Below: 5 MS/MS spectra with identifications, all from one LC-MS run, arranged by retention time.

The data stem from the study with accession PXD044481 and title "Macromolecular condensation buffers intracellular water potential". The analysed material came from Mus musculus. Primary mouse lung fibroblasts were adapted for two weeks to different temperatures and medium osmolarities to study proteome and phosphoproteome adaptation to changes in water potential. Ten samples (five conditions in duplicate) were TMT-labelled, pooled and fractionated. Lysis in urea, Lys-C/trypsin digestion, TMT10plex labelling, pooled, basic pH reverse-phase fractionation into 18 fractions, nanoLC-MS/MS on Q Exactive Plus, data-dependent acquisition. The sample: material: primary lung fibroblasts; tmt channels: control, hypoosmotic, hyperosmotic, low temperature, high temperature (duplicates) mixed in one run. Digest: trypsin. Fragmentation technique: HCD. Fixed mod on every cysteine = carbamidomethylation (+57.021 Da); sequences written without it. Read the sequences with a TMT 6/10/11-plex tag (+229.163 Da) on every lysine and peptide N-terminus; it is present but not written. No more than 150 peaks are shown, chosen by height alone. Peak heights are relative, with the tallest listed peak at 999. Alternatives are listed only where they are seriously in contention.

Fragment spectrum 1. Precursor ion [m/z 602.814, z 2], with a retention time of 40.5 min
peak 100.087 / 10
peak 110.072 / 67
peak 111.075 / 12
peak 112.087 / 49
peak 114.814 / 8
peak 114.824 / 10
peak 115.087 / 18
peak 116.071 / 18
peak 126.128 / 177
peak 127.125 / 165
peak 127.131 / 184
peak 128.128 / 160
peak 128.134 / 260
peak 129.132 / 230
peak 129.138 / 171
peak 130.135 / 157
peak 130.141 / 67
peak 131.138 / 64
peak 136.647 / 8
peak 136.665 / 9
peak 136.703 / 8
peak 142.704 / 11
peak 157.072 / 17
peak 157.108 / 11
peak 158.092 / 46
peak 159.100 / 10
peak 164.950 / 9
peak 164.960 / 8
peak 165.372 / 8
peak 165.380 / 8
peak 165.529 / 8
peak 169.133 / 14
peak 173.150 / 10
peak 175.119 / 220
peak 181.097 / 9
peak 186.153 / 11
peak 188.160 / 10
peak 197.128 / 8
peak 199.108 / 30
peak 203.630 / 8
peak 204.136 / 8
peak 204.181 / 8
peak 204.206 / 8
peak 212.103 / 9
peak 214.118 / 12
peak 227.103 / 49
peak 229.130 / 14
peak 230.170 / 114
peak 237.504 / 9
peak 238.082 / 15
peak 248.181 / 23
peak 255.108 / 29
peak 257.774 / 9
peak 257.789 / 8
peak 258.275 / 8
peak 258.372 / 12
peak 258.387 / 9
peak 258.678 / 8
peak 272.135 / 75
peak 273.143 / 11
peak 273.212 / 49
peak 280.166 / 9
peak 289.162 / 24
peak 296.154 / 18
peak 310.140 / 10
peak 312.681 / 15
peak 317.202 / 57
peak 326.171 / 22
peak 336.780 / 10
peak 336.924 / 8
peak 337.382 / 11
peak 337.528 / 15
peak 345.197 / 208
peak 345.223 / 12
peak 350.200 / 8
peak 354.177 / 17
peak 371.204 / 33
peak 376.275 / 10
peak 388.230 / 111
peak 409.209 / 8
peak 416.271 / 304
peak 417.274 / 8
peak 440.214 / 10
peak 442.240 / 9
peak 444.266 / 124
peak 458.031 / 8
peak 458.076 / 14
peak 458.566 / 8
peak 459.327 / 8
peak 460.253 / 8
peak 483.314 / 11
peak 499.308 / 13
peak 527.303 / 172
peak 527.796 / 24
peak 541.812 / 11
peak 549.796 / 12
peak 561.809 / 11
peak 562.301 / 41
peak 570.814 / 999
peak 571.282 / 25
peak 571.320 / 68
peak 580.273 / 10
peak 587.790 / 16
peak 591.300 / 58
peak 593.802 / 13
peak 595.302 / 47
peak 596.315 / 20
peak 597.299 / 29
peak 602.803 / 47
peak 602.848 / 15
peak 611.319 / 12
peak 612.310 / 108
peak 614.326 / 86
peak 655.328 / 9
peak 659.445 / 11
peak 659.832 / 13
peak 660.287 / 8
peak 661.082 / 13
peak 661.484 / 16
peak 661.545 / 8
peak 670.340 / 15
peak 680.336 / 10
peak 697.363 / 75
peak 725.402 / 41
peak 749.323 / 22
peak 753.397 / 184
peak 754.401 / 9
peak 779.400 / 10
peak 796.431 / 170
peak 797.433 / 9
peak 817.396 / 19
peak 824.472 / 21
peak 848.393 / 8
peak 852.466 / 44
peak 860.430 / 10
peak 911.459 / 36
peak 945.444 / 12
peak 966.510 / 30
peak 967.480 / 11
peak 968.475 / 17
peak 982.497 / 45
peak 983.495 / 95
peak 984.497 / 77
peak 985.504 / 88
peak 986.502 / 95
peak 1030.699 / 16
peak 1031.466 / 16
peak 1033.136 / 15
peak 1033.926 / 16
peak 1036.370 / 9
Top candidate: DVM(ox)PEVNR - 99%
Assigned peaks:
y1+	175.119
y2+	289.162
y3+	388.230
y5+	614.326
y7+	860.430
b1+	345.197
b2+	444.266
b3+	591.300
b5+	817.396
y1-H2O+	157.108
y1-NH3+	158.092
y2-NH3+	272.135
y3-NH3+	371.204
y5-H2O+	596.315
y5-NH3+	597.299
y6-CH4SO+	697.363
y7-CH4SO+	796.431
b3-CH4SO+	527.303
b4-H2O+	670.340
b5-CH4SO+	753.397
b6-CH4SO+	852.466
b7-CH4SO+	966.510
a1+	317.202
a2+	416.271
p-CH4SO++	570.814
p-H2O++	593.802
internal PEV	326.171
internal PEVN	440.214
Imm-R-NH3	112.087
tag ion	230.170
reporter ion	126.128
reporter ion	127.125
reporter ion	127.131
reporter ion	128.128
reporter ion	128.134
reporter ion	129.132
reporter ion	129.138
reporter ion	130.135
reporter ion	130.141
reporter ion	131.138
a2+ iso1	417.274
p-CH4SO++ iso1	571.320
b5-CH4SO+ iso1	754.401
y7-CH4SO+ iso1	797.433

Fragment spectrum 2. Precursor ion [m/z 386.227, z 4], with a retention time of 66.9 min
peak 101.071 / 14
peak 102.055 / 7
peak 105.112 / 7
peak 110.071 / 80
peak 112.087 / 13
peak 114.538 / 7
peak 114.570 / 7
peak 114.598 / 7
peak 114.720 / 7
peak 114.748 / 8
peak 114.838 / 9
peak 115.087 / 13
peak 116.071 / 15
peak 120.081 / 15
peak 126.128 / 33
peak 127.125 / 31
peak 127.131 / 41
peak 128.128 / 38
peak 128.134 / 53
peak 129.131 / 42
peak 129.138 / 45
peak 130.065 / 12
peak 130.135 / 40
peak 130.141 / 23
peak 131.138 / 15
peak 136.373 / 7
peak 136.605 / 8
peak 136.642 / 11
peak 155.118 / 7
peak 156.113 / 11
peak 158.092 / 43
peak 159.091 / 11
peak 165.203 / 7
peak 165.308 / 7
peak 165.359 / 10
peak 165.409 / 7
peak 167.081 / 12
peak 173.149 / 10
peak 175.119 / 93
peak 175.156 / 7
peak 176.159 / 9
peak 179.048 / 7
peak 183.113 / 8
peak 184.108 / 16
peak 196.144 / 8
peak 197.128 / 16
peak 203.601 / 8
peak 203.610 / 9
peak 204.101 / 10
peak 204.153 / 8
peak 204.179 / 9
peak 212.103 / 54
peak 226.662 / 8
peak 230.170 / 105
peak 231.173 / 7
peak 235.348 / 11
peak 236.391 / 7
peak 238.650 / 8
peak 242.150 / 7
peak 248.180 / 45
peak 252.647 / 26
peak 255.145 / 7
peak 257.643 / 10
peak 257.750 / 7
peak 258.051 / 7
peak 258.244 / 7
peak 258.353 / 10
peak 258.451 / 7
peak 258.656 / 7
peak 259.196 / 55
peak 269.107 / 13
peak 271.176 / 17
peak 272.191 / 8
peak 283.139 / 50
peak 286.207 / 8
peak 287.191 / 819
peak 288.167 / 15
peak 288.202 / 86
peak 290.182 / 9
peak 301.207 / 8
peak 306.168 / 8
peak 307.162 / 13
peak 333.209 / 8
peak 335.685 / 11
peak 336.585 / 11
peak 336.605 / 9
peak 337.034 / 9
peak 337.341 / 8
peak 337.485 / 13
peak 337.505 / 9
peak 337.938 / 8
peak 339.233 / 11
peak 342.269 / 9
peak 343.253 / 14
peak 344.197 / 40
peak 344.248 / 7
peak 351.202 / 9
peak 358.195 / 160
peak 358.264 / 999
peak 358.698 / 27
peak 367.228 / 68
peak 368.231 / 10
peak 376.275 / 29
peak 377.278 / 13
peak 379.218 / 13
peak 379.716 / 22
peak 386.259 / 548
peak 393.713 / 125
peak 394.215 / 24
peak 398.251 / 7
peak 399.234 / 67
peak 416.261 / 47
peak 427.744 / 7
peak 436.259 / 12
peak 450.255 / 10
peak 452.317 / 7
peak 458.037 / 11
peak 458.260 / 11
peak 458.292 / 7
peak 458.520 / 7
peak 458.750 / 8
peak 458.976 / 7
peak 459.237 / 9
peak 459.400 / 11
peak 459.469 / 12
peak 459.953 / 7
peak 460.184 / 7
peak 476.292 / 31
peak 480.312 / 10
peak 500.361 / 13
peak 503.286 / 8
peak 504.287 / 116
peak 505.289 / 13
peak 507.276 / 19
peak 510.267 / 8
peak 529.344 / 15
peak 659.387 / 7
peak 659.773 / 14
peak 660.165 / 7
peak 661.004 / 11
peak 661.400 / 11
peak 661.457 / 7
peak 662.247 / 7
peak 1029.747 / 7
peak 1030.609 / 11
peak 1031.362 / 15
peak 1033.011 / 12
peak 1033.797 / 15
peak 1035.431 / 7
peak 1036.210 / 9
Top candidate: HHPNALNLQLR - 99%
Assigned peaks:
y1+	175.119
y2+	288.202
y3+	416.261
y4+	529.344
b1+	367.228
b2+	504.287
b2++	252.647
b4++	358.195
b5++	393.713
b6++	450.255
b7++	507.276
y1-NH3+	158.092
y2-NH3+	271.176
y3-H2O+	398.251
y3-NH3+	399.234
a1+	339.233
a2+	476.292
internal PNA	283.139
internal PNALN	510.267
Imm-Q	101.071
Imm-H	110.071
Imm-R-NH3	112.087
tag ion	230.170
reporter ion	126.128
reporter ion	127.125
reporter ion	127.131
reporter ion	128.128
reporter ion	128.134
reporter ion	129.131
reporter ion	129.138
reporter ion	130.135
reporter ion	130.141
reporter ion	131.138
tag ion iso1	231.173
b4++ iso1	358.698
b1+ iso1	368.231
b5++ iso1	394.215
b2+ iso1	505.289

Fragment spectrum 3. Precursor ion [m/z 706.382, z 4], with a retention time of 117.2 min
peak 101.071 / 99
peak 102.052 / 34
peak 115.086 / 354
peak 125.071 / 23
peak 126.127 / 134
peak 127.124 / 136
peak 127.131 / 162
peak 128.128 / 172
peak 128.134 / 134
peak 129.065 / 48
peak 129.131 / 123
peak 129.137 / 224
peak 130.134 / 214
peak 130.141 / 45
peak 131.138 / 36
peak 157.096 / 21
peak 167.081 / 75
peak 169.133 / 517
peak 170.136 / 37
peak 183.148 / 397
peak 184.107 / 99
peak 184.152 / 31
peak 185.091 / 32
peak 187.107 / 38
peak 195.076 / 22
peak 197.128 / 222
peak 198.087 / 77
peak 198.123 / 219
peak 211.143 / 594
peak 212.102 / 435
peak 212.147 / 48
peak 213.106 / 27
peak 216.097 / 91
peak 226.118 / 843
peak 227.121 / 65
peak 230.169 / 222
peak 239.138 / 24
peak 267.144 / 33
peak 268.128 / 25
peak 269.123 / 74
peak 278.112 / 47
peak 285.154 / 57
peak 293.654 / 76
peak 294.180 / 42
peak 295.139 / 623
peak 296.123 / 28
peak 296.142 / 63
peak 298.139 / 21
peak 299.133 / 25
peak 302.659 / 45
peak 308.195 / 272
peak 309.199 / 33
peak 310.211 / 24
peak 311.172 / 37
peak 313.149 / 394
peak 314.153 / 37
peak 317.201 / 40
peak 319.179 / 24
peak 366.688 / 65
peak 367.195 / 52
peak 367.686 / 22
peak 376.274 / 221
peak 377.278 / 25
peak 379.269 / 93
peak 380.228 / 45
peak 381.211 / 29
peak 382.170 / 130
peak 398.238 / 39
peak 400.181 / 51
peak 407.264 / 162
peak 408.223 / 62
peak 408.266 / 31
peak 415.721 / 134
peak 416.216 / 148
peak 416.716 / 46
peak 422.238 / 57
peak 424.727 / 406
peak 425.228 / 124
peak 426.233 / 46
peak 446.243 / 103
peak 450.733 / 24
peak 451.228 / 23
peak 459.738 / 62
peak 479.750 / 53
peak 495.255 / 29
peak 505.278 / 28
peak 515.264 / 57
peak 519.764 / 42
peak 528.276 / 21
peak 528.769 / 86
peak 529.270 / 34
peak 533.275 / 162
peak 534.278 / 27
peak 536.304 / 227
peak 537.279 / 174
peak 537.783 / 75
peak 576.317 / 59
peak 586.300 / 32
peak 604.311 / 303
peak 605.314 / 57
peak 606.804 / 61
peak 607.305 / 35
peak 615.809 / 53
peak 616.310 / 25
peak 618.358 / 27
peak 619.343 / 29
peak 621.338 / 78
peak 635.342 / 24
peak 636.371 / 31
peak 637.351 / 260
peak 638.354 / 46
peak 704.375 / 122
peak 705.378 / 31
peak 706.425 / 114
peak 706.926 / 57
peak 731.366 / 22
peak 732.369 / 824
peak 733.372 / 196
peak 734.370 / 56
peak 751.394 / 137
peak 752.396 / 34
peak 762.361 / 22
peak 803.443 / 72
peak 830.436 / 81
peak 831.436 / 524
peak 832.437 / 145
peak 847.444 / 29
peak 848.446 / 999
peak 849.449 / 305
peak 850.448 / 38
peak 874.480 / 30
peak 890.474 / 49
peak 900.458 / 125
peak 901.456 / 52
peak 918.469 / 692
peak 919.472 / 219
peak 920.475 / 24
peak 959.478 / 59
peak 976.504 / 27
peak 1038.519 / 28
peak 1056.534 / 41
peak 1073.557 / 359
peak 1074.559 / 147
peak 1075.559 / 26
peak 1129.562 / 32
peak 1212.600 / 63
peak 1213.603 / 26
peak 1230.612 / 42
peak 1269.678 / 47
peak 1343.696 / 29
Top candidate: SESAQVSPNTIPLPVPQPNTCK - 99%
Assigned peaks:
y1+	376.274
y2+	536.304
y3+	637.351
y3++	319.179
y4+	751.394
y5+	848.446
y5++	424.727
y6+	976.504
y7+	1073.557
y7++	537.279
y9+	1269.678
y9++	635.342
b1+	317.201
b2+	446.243
b3+	533.275
b4+	604.311
b5+	732.369
b6+	831.436
b7+	918.469
b9+	1129.562
b10+	1230.612
b11+	1343.696
y3-H2O+	619.343
y4-H2O++	367.195
y4-NH3++	367.686
y5-H2O+	830.436
y5-H2O++	415.721
y5-NH3++	416.216
y6-NH3+	959.478
y6-H2O++	479.750
y7-NH3+	1056.534
y7-H2O++	528.276
y7-NH3++	528.769
b3-H2O+	515.264
b4-H2O+	586.300
b7-H2O+	900.458
b10-H2O+	1212.600
a3+	505.278
a4+	576.317
a5+	704.375
a6+	803.443
a7+	890.474
internal SP-CO	157.096
internal SP-H2O	167.081
internal PV-CO	169.133
internal IP-CO	183.148
internal PN-CO	184.107
internal SP	185.091
internal VS	187.107
internal PV	197.128
internal NT-H2O	198.087
internal PQ-CO	198.123
internal IP	211.143
internal PN	212.102
internal NT	216.097
internal PQ	226.118
internal PVP	294.180
internal PNT-H2O	295.139
internal SPN	299.133
internal PLP	308.195
internal LPV	310.211
internal PNT	313.149
internal SPNT	400.181
internal PLPV	407.264
internal PVPQ	422.238
internal PNTI	426.233
internal PNTIPL	636.371
Imm-Q	101.071
tag ion	230.169
reporter ion	126.127
reporter ion	127.124
reporter ion	127.131
reporter ion	128.128
reporter ion	128.134
reporter ion	129.131
reporter ion	129.137
reporter ion	130.134
reporter ion	130.141
reporter ion	131.138
internal PV-CO iso1	170.136
internal IP-CO iso1	184.152
internal IP iso1	212.147
internal PN iso1	213.106
internal PQ iso1	227.121
internal PNT-H2O iso1	296.142
internal PLP iso1	309.199
internal PNT iso1	314.153
y1+ iso1	377.278
internal PLPV iso1	408.266
y5-NH3++ iso1	416.716
y5++ iso1	425.228
y7-NH3++ iso1	529.270
b3+ iso1	534.278
y7++ iso1	537.783
b4+ iso1	605.314
y3+ iso1	638.354
a5+ iso1	705.378
b5+ iso1	733.372
b5+ iso2	734.370
y4+ iso1	752.396
b6+ iso1	832.437
y5+ iso1	849.449
y5+ iso2	850.448
b7-H2O+ iso1	901.456
b7+ iso1	919.472
b7+ iso2	920.475
y7+ iso1	1074.559
y7+ iso2	1075.559
b10-H2O+ iso1	1213.603

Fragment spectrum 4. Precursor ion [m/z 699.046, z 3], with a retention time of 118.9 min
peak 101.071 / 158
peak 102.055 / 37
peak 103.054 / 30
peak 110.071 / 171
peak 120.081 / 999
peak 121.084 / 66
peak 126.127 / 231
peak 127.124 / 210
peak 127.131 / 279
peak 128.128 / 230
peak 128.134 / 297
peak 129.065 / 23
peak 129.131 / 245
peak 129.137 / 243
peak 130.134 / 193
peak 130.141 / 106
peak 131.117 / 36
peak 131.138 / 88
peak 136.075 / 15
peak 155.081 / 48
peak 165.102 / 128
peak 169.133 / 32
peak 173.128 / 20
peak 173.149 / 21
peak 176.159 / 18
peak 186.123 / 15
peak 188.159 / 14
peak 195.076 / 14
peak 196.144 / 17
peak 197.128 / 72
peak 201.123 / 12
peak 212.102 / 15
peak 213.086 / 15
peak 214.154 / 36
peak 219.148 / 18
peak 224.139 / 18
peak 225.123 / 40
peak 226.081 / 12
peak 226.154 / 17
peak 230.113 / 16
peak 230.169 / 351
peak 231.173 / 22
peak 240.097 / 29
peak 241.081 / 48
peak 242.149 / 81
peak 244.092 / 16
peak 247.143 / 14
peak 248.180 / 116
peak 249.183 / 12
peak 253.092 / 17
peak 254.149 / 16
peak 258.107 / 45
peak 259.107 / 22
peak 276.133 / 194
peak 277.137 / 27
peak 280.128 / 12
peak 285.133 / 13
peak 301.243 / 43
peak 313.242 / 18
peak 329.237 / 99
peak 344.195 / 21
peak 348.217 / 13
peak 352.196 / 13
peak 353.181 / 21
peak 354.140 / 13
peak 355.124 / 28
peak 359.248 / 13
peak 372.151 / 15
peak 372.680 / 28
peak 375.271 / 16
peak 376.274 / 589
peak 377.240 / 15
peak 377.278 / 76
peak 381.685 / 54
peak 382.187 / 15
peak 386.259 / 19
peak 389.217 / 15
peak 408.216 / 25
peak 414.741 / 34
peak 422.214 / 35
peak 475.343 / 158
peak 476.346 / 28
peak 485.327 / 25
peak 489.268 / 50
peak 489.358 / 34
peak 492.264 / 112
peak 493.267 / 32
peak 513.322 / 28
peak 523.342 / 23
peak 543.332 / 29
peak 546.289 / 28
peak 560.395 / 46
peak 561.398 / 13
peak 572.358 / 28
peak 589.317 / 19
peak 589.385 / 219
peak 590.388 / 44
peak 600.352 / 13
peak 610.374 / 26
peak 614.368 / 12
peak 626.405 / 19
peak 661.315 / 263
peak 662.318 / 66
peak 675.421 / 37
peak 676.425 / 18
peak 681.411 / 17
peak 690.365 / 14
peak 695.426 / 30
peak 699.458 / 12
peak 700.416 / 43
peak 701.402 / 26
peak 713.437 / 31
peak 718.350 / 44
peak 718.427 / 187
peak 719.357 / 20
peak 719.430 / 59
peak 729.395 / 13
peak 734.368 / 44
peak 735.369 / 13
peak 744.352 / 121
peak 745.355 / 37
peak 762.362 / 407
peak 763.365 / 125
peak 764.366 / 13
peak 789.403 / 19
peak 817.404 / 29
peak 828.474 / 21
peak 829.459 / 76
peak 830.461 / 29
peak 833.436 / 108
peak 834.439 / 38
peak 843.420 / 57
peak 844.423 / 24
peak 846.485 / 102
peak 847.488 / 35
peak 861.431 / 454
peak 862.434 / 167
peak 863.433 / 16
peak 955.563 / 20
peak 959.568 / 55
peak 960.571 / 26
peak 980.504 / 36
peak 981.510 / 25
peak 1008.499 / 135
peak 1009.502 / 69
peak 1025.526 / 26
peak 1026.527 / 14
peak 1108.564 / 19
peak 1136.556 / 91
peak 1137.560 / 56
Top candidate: VCGDTVFQLQENVK - 99%
Assigned peaks:
y1+	376.274
y2+	475.343
y3+	589.385
y4+	718.427
y5+	846.485
y6+	959.568
b1+	329.237
b2+	489.268
b3+	546.289
b4+	661.315
b5+	762.362
b6+	861.431
b7+	1008.499
b8+	1136.556
y1-NH3+	359.248
y3-NH3+	572.358
y4-H2O+	700.416
y4-NH3+	701.402
y5-H2O+	828.474
y5-NH3+	829.459
y5-H2O++	414.741
b5-H2O+	744.352
b6-H2O+	843.420
a1+	301.243
a5+	734.368
a6+	833.436
a7+	980.504
a8+	1108.564
internal TV-CO	173.128
internal TV	201.123
internal QL-CO	214.154
internal VF-CO	219.148
internal EN-H2O	226.081
internal QE-CO	230.113
internal QE-H2O	240.097
internal QL	242.149
internal EN	244.092
internal VF	247.143
internal QE	258.107
internal FQ	276.133
internal QEN-H2O	354.140
internal QEN	372.151
internal FQL	389.217
Imm-Q	101.071
Imm-E	102.055
Imm-F	120.081
tag ion	230.169
reporter ion	126.127
reporter ion	127.124
reporter ion	127.131
reporter ion	128.128
reporter ion	128.134
reporter ion	129.131
reporter ion	129.137
reporter ion	130.134
reporter ion	130.141
reporter ion	131.138
Imm-F iso1	121.084
tag ion iso1	231.173
internal FQ iso1	277.137
y1+ iso1	377.278
y2+ iso1	476.346
y3+ iso1	590.388
b4+ iso1	662.318
y4+ iso1	719.430
a5+ iso1	735.369
b5-H2O+ iso1	745.355
b5+ iso1	763.365
b5+ iso2	764.366
y5-NH3+ iso1	830.461
a6+ iso1	834.439
b6-H2O+ iso1	844.423
y5+ iso1	847.488
b6+ iso1	862.434
b6+ iso2	863.433
y6+ iso1	960.571
a7+ iso1	981.510
b7+ iso1	1009.502
b8+ iso1	1137.560

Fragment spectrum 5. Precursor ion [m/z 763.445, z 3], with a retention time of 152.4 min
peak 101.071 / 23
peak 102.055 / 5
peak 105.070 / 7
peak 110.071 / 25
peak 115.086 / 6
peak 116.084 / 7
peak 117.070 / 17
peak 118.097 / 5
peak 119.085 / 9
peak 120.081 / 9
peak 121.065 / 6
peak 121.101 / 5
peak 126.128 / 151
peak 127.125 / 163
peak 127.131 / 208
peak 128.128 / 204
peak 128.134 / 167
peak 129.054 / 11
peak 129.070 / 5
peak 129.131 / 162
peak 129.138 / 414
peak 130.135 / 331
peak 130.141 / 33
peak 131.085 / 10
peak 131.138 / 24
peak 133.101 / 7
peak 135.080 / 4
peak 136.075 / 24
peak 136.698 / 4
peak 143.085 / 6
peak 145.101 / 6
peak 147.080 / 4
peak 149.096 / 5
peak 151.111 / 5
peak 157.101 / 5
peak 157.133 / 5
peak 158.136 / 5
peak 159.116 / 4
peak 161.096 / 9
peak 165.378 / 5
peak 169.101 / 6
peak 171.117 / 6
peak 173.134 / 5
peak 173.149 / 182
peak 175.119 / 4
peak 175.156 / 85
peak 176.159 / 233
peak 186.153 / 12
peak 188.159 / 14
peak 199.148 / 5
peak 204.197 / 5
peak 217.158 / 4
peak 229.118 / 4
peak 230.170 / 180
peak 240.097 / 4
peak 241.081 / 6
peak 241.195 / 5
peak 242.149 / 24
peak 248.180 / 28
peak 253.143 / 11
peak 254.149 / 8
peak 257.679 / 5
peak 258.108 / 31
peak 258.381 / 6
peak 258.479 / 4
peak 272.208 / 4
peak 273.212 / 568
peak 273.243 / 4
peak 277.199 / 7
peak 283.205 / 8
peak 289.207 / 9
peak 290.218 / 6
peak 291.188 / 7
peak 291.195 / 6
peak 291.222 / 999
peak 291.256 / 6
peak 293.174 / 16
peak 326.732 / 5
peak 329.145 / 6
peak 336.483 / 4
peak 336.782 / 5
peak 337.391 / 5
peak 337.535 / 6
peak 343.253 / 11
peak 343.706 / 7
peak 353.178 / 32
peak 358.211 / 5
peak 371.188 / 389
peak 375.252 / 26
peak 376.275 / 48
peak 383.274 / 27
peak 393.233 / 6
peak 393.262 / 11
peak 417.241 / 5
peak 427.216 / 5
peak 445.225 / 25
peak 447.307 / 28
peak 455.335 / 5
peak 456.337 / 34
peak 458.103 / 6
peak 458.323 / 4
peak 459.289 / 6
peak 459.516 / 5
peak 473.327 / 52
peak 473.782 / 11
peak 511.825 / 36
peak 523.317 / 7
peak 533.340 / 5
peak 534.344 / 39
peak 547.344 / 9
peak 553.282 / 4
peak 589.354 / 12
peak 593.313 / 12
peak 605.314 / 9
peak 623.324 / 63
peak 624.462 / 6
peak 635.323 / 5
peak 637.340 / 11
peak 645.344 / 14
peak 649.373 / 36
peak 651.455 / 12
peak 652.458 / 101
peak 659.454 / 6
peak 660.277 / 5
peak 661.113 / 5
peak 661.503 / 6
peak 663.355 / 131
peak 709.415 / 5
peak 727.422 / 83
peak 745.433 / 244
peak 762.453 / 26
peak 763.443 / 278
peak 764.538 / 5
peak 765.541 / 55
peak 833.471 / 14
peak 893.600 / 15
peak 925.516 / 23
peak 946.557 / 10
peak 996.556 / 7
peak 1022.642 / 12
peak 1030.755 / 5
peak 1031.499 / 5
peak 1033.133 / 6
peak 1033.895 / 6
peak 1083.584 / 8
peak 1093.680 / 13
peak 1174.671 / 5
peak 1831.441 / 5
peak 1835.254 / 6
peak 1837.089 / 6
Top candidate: YPVPFLVEMLLFHPK - 90%
Assigned peaks:
y1+	376.275
y2+	473.327
b1+	393.233
b3+	589.354
b5+	833.471
b6+	946.557
b8+	1174.671
p+++	763.443
Imm-E	102.055
Imm-H	110.071
Imm-F	120.081
Imm-Y	136.075
tag ion	230.170
reporter ion	126.128
reporter ion	127.125
reporter ion	127.131
reporter ion	128.128
reporter ion	128.134
reporter ion	129.131
reporter ion	129.138
reporter ion	130.135
reporter ion	130.141
reporter ion	131.138